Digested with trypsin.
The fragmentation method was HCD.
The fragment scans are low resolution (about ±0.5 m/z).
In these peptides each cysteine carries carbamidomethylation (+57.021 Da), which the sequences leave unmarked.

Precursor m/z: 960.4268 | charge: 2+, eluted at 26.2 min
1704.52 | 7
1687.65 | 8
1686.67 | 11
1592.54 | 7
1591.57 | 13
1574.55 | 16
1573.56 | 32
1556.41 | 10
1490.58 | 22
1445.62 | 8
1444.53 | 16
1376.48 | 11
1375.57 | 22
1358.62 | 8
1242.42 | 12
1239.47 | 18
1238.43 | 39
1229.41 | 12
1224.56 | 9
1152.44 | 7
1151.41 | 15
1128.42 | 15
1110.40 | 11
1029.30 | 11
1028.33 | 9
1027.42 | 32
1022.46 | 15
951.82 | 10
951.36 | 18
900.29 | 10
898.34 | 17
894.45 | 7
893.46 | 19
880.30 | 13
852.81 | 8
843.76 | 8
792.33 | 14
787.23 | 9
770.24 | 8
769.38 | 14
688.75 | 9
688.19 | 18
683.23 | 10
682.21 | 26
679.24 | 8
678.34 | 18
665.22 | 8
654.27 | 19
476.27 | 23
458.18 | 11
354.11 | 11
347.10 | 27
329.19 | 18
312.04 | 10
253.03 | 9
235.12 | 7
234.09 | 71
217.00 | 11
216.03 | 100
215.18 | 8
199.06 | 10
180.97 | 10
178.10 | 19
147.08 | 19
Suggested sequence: SQLTDHSEETNSDELSK (0.99)
Monoisotopic mass: 1918.8392 Da
Mass error: -0.1 ppm
Matched intensity: 85%
Bonds covered: 14 of 16
Neutral mass: 1918.839 Da
Residues whose order the peaks leave open: S1-Q2, S12-D13
Annotation: 147.08: y1, 199.06: b2-NH3, 216.03: b2, 234.09: y2, 312.04: b3-NH3, 329.19: b3 or y3-H2O, 347.10: y3, 458.18: y4-H2O, 476.27: y4, 654.27: a6, 665.22: b6-NH3, 678.34: y6, 679.24: y6 iso1, 682.21: b6, 683.23: b6 iso1, 688.19: y12^2, 769.38: b7, 770.24: b7 iso1, 787.23: b14^2 or y14-H2O^2, 792.33: y7, 843.76: b15^2 or y15-H2O^2, 852.81: y15^2, 880.30: b8-H2O, 893.46: y8, 894.45: y8 iso1, 898.34: b8, 951.36: precursor-H2O^2, 1022.46: y9, 1027.42: b9, 1028.33: b9 iso1, 1110.40: b10-H2O, 1128.42: b10, 1151.41: y10, 1152.44: y10 iso1, 1224.56: b11-H2O, 1238.43: y11, 1239.47: y11 iso1, 1242.42: b11, 1358.62: y12-NH3, 1375.57: y12, 1376.48: y12 iso1, 1444.53: b13, 1445.62: b13 iso1, 1490.58: y13, 1573.56: b14, 1591.57: y14, 1592.54: y14 iso1, 1686.67: b15, 1704.52: y15